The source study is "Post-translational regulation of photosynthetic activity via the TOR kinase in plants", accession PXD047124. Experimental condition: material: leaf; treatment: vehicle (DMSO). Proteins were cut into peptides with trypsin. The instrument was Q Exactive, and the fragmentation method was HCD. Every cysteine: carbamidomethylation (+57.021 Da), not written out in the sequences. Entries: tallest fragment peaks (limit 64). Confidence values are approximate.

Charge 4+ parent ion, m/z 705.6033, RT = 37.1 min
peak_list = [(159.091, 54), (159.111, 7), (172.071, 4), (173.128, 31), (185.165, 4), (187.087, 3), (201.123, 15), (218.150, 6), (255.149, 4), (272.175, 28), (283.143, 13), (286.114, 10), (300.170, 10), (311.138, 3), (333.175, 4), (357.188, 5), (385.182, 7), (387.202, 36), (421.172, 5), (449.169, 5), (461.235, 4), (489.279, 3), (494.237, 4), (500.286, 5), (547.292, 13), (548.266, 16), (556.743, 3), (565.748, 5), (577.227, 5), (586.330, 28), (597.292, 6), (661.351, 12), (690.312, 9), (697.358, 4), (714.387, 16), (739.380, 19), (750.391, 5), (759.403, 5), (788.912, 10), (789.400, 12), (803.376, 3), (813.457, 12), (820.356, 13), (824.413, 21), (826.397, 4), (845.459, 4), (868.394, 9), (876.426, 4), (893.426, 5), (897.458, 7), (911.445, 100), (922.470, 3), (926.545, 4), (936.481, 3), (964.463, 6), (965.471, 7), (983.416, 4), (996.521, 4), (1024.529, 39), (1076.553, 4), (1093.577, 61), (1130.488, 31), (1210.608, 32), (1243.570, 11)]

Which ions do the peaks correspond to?
218.15	y2
333.18	y3
489.28	y4
750.39	y6
897.46	y7
996.52	y8
1093.58	y9
547.29	y9++
739.38	y13++
788.91	y14++
845.46	y15++
311.14	b2
868.39	b7
1130.49	b9
565.75	b9++
1243.57	b10
201.12	y2-NH3
1076.55	y9-NH3
1024.53	y18-H2O++
556.74	b9-H2O++
283.14	a2
286.11	internal GNN
385.18	internal VGNN

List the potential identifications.
FYTREGNFDLVGNNVPVFFNRDAK
Certainty: very high
Close rivals: nothing close

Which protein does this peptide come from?
Catalase isozyme 1 (CAT-1, P49319, Nicotiana tabacum), residues 126 to 149 (other genes whose proteins hold it: 3).

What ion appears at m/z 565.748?
The ion b9++ gives the peak at m/z 565.748; it corresponds to the first 9 residues (FYTREGNFD), charge 2+.